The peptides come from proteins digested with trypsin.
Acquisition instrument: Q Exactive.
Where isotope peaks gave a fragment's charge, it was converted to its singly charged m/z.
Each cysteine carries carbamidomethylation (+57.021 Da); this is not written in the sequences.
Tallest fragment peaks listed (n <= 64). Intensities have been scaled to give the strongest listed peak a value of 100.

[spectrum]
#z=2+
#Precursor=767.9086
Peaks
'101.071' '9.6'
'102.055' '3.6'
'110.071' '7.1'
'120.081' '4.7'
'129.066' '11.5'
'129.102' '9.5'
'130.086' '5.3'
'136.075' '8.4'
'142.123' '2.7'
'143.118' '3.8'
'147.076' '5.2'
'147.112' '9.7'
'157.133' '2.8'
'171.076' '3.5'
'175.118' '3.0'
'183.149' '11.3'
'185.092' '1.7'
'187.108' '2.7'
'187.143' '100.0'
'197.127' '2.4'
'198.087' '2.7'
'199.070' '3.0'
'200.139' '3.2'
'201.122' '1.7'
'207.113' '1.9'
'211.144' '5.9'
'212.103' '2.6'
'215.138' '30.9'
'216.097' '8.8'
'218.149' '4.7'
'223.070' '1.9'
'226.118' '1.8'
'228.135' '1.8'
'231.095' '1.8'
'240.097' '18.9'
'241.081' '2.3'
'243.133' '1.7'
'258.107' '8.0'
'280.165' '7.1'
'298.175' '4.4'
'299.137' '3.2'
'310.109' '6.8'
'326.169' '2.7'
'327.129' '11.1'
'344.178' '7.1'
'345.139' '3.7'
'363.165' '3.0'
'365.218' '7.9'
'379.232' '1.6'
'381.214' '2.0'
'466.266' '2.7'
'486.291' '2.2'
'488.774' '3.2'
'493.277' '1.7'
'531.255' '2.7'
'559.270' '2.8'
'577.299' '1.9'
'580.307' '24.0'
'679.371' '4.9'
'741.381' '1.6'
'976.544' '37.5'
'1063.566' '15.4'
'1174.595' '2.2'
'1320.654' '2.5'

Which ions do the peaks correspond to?
y1+ +K at 147.112; y2+ +A at 218.149; y3+ +F at 365.218; y4+ +Q at 493.277; y5+ +S at 580.307; y6+ +V at 679.371; y9+ +PIS at 976.544; y9++ at 488.774; y10+ +S at 1063.566; b2+ +TI at 215.138; b3+ +E at 344.178; b5+ +QS at 559.270; y1-H2O+ at 129.102; y1-NH3+ at 130.086; y2-H2O+ at 200.139; y2-NH3+ at 201.122; y11-NH3+ at 1174.595; b2-H2O+ at 197.127; b3-H2O+ at 326.169; a2+ at 187.143; internal PI-CO at 183.149; internal SP at 185.092; internal SV at 187.108; internal QS-H2O at 198.087; internal PI at 211.144; internal QS at 216.097; internal EQ-H2O at 240.097; internal IE at 243.133; internal EQ at 258.107; internal SPI-H2O at 280.165; internal SPI at 298.175; internal EQS-H2O at 327.129; internal EQS at 345.139; internal SQF at 363.165; Imm-Q at 101.071; Imm-E at 102.055; Imm-F at 120.081

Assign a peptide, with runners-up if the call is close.
TIEQSPISVSQFAK
Match confidence: very strong

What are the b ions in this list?
b2, b3 and b5.